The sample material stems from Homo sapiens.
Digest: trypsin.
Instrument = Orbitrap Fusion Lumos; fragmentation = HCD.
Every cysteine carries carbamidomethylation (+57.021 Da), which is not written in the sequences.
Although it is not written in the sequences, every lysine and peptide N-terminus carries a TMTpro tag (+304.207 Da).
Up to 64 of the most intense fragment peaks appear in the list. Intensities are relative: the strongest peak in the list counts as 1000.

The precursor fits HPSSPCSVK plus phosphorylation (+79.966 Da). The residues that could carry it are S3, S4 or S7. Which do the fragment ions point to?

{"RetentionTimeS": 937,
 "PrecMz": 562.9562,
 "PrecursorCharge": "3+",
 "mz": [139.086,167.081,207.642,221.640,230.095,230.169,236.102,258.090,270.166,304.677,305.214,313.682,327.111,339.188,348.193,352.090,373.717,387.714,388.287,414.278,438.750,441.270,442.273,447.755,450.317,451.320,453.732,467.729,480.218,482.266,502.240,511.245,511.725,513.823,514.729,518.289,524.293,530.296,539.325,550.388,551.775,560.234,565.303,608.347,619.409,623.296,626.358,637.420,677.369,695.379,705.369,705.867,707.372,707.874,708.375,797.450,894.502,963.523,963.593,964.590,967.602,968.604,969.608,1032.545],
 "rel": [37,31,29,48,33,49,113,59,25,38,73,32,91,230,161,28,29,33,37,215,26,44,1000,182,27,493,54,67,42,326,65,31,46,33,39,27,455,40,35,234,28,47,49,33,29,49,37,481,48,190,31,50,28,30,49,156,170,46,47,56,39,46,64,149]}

The site is S4, that is, HPSS[Phospho]PCSVK. Judged by b3(2+) at 313.682 and b3 at 626.358, the fit is to S4 and not to S3. A modification at S4 accounts for y5(2+) at 447.755, y3 at 637.420 and y5 at 894.502, whereas one at S7 does not.

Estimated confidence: 0.99
Annotated peaks: 221.640 -> b1(2+); 230.095 -> internal PC-CO; 258.090 -> internal PC; 270.166 -> b2(2+); 304.677 -> b3-H2O(2+); 305.214 -> tag ion; 313.682 -> b3(2+); 348.193 -> b4-H3PO4(2+); 352.090 -> internal PSS[Phospho]; 414.278 -> a1; 438.750 -> y5-H2O(2+); 442.273 -> b1; 447.755 -> y5(2+); 451.320 -> y1; 482.266 -> y6-H3PO4(2+); 530.296 -> precursor-H3PO4(3+); 539.325 -> b2; 550.388 -> y2; 560.234 -> b7-H2O(2+); 608.347 -> b3-H2O; 619.409 -> y3-H2O; 623.296 -> y8(2+); 626.358 -> b3; 637.420 -> y3; 695.379 -> b4-H3PO4; 797.450 -> y4; 894.502 -> y5; 963.523 -> y6-H3PO4